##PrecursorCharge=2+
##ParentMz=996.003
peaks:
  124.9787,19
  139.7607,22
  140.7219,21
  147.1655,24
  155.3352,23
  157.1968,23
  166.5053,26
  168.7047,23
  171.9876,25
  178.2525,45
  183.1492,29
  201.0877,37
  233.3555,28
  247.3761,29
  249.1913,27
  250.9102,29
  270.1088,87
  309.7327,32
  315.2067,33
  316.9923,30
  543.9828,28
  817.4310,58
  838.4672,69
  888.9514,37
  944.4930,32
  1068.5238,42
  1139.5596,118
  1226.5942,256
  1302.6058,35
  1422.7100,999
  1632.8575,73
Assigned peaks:
y7: 838.4672
y9 +DD: 1068.5238
y10 +A: 1139.5596
y11 +S: 1226.5942
y13 +PV: 1422.7100
y15 +PL: 1632.8575
b2 +AE: 201.0877
b3-H2O: 270.1088
Likeliest peptide: AESAPLPVSADDTPEVLNR[Label:13C(6)15N(4)]
Confidence in the match: strong, 90%
Modified residues: a heavy SILAC label on R19 | Formula: C78[13C]6H137N19[15N]4O32 | Intensity explained: 71% | Bond coverage: 7 of 18 | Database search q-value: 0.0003 | Organism: Homo sapiens | Residues whose order the peaks leave open: A1-E2, S3-A4, P5-L6, P7-V8, T13-R19

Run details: Species sampled: Homo sapiens. Sample conditions: strain: Jurkat T cells with heavy-labelled Raji B cells; material: PD-1-OST affinity-purified complexes from cell lysate; extract: Strep-Tactin affinity purification. The digestion used trypsin. The instrument in this experiment was Orbitrap Fusion Lumos. The software merged each recognised isotope cluster into one peak at charge 1.